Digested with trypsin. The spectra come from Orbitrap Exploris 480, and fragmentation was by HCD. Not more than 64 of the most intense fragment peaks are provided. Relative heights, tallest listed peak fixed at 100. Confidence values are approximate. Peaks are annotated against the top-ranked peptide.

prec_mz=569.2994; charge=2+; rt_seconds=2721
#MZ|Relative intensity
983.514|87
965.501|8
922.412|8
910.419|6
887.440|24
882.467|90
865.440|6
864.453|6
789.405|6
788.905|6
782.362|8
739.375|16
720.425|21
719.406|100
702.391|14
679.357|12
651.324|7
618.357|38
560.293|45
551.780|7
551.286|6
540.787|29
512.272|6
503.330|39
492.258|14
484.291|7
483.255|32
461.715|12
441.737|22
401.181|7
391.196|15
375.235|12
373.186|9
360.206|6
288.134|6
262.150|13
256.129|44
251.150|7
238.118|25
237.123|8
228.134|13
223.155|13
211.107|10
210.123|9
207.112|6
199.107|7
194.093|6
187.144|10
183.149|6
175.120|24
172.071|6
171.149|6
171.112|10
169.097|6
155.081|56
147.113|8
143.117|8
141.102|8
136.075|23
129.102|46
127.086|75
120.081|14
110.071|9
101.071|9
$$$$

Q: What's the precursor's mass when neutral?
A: Mass (neutral) 1136.584 Da, computed as (m/z − 1.00728) × 2.

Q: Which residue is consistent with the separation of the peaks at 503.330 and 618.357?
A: For a gap of 115.027, the match is aspartate (D), with residue mass 115.027.

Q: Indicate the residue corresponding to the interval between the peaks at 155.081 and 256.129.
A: Measured gap 101.048 versus residue mass 101.048: a match to threonine (T).

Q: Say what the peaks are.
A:
| m/z | ion |
|---|---|
| 175.120 | y1 |
| 262.150 | y2 |
| 375.235 | y3 |
| 503.330 | y4 |
| 618.357 | y5 |
| 719.406 | y6 |
| 360.206 | y6(2+) |
| 882.467 | y7 |
| 441.737 | y7(2+) |
| 983.514 | y8 |
| 492.258 | y8(2+) |
| 540.787 | y9(2+) |
| 155.081 | b2 |
| 256.129 | b3 |
| 864.453 | y7-H2O |
| 865.440 | y7-NH3 |
| 965.501 | y8-H2O |
| 483.255 | y8-H2O(2+) |
| 238.118 | b3-H2O |
| 401.181 | b4-H2O |
| 127.086 | a2 |
| 228.134 | a3 |
| 560.293 | p-H2O(2+) |
| 171.112 | int. PT-CO |
| 199.107 | int. PT |
| 136.075 | imm Y |

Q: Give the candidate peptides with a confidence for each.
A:
* GPTYTDKISR, probability 99%

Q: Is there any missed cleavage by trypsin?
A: Number missed: 1, directly after K7.